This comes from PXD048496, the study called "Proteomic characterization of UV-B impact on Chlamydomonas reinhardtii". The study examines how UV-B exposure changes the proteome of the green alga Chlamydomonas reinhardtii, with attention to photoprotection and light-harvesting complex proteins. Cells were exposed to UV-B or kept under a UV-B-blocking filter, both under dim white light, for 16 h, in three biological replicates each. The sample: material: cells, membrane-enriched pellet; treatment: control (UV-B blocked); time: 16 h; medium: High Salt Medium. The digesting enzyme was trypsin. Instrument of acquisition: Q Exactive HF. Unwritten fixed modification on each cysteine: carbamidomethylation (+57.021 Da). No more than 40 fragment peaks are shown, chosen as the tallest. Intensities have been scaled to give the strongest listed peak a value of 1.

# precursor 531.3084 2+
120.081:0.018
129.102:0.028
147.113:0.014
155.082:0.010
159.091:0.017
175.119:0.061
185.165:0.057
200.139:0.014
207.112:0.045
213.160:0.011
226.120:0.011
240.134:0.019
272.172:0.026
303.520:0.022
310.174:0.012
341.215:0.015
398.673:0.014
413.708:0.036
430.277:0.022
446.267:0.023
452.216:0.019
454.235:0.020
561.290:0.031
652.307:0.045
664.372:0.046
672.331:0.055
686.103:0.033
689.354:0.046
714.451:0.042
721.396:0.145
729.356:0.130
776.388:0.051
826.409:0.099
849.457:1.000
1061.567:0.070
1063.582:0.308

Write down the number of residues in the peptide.
Residue count: 11.

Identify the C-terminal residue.
That is arginine (R).

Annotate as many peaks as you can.
175.119 y1 +R, 430.277 y4 +GVV, 664.372 y6 +SF, 721.396 y7 +G, 849.457 y9 +GA, 213.160 b2 +VI, 341.215 b4 +GA, 689.354 b8, 185.165 a2, 120.081 imm F

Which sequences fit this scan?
{"VIGAGSFGVVR": "99%"}

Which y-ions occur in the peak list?
y1, y4, y6, y7 and y9.